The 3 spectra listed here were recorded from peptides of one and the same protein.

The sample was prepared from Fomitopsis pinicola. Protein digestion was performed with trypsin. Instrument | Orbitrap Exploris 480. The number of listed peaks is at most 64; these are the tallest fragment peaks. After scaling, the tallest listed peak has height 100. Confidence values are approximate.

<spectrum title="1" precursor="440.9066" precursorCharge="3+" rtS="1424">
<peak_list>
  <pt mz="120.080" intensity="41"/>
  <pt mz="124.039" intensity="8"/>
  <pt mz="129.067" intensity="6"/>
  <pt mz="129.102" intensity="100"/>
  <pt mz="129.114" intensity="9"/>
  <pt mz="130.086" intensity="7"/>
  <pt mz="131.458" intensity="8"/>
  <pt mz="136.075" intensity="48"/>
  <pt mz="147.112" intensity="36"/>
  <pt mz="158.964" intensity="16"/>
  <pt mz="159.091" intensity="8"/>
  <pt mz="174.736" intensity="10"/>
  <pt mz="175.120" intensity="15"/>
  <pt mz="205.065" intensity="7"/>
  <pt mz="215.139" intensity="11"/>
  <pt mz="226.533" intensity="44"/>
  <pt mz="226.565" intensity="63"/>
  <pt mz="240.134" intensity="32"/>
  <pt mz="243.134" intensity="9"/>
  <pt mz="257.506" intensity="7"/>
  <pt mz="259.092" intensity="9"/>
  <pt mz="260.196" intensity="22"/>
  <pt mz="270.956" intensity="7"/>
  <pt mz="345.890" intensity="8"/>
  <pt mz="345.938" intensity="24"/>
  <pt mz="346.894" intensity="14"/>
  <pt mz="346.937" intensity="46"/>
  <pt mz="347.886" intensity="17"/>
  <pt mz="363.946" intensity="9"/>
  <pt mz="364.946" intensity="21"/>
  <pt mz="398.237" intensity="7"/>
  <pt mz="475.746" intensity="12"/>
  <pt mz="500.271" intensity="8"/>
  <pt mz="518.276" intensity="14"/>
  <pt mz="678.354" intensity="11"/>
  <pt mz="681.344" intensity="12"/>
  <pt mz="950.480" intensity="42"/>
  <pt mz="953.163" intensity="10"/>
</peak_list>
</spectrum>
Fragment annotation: 147.112: y1 +K, 260.196: y2 +I, 518.276: y4 +EE, 681.344: y5 +Y, 950.480: y8 +PAT, 475.746: y8++, 243.134: b2 +LE, 129.102: y1-H2O, 130.086: y1-NH3, 500.271: y4-H2O, 215.139: a2, 398.237: int. KPAT, 136.075: imm(Y)
Putative IDs:
* LEKPATYEEIK, 0.99

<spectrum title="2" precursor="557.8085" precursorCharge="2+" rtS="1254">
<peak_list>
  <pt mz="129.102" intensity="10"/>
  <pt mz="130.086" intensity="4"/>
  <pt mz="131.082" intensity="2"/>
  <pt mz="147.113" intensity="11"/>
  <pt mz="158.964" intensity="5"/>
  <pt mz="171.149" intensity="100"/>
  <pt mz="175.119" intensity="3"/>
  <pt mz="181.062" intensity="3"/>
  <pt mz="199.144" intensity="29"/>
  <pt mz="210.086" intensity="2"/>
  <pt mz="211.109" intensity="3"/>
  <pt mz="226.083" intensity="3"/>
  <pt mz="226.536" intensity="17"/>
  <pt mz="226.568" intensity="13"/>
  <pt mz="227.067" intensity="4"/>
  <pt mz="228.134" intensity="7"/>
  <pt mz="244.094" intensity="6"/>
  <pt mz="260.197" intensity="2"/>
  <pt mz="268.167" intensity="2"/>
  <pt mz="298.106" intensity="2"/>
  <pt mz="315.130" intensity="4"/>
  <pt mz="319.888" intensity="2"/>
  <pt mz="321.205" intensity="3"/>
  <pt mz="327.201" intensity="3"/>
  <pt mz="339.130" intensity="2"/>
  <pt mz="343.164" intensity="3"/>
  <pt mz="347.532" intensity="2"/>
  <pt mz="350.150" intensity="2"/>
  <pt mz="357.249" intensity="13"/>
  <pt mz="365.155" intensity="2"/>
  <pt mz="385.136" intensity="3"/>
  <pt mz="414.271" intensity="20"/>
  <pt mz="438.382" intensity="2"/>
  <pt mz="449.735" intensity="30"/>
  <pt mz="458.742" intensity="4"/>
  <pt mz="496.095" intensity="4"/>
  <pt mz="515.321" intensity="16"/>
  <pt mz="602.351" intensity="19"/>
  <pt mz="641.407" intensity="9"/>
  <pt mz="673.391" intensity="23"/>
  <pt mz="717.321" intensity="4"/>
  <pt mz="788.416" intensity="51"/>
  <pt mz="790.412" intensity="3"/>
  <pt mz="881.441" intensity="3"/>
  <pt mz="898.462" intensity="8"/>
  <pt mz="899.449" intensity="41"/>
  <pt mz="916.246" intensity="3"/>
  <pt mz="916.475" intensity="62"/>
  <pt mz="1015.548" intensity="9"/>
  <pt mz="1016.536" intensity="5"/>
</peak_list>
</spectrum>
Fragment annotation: 147.113: y1 +K, 260.197: y2 +L, 357.249: y3 +P, 414.271: y4 +G, 515.321: y5 +T, 602.351: y6 +S, 673.391: y7 +A, 788.416: y8 +D, 916.475: y9 +Q, 458.742: y9++, 1015.548: y10 +V, 199.144: b2 +VV, 327.201: b3 +Q, 129.102: y1-H2O, 130.086: y1-NH3, 898.462: y9-H2O, 899.449: y9-NH3, 449.735: y9-H2O++, 171.149: a2, 228.134: int. VQ, 244.094: int. QD, 268.167: int. GPL, 315.130: int. QDA, 343.164: int. VQD
Putative IDs:
* VVQDASTGPLK, 0.99

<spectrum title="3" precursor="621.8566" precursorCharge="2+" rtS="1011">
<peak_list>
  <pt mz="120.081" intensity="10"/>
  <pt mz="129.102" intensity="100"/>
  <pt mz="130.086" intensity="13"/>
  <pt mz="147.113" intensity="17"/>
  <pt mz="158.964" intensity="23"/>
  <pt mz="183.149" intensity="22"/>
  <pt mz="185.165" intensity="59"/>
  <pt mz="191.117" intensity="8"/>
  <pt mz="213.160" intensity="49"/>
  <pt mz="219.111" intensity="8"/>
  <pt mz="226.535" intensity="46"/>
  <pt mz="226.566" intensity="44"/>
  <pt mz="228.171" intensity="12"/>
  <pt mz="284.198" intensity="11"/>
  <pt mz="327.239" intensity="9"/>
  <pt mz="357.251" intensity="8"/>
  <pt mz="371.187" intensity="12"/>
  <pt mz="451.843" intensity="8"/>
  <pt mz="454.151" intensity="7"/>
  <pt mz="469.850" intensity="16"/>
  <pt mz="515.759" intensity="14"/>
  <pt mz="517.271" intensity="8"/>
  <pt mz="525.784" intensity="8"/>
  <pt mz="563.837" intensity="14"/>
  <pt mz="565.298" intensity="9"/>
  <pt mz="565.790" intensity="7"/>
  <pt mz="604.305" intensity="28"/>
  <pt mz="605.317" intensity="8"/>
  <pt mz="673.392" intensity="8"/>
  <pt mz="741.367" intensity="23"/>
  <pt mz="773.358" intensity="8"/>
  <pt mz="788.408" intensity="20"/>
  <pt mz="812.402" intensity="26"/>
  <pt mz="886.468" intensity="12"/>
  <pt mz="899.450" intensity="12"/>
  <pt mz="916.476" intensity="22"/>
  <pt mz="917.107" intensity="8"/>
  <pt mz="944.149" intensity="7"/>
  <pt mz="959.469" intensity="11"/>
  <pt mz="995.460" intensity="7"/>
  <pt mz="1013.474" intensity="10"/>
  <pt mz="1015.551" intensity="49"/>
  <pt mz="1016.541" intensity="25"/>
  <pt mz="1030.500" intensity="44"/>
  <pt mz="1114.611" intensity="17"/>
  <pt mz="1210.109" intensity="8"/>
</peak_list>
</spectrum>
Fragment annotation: 147.113: y1 +K, 357.251: y3 +PL, 673.392: y7, 788.408: y8 +D, 916.476: y9 +Q, 1015.551: y10 +V, 1114.611: y11 +V, 228.171: b2 +KV, 327.239: b3 +V, 886.468: b9, 129.102: y1-H2O, 130.086: y1-NH3, 899.450: y9-NH3
Putative IDs:
* KVVQDASTGPLK, 0.99

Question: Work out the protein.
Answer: Glyceraldehyde-3-phosphate dehydrogenase (FOMPIDRAFT_1024445, S8FB90, Fomitopsis schrenkii).

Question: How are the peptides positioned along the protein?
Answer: LEKPATYEEIK (248-258), KVVQDASTGPLK (259-270), VVQDASTGPLK (260-270).

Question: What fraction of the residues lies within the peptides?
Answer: 23 of the 337 residues, or 7%.